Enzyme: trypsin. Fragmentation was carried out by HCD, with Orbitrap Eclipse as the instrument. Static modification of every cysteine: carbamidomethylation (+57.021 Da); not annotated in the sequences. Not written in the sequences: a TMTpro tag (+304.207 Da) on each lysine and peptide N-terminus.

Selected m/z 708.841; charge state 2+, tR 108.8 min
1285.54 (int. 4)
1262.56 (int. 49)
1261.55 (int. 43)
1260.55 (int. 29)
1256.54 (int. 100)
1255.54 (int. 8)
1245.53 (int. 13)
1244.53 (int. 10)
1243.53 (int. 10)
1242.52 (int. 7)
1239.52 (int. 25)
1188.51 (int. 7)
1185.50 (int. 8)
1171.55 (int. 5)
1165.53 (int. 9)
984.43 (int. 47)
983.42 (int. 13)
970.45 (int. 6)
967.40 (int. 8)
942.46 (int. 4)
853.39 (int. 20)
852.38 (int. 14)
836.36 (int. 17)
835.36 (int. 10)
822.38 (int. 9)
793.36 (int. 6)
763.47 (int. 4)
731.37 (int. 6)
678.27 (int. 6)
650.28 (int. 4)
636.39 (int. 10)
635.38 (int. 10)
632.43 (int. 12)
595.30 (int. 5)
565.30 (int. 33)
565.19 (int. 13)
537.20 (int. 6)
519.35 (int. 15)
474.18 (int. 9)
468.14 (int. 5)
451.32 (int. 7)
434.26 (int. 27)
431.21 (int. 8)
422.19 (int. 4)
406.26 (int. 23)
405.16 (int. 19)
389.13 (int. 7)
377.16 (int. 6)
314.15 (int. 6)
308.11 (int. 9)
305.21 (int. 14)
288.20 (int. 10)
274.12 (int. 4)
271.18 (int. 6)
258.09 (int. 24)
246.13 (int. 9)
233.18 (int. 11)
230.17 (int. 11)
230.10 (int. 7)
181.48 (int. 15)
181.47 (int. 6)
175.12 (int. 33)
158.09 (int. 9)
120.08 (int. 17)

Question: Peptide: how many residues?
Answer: 8 residues.

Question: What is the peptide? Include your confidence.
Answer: EMPCFCLR
Confidence in the match: 99%

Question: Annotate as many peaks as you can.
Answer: y1+ 175.12; y2+ 288.20; y4+ 595.30; y6+ 852.38; y7+ 983.42; b1+ 434.26; b2+ 565.30; b4+ 822.38; y1-NH3+ 158.09; y2-NH3+ 271.18; y3-NH3+ 431.21; y6-NH3+ 835.36; a1+ 406.26; internal MPC 389.13; internal PCF 405.16; internal CFC 468.14; internal PCFC 565.19; internal PCFCL 678.27; immonium F 120.08; tag ion 305.21

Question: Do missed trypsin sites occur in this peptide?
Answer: None were missed.

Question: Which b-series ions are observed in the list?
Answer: b1, b2 and b4.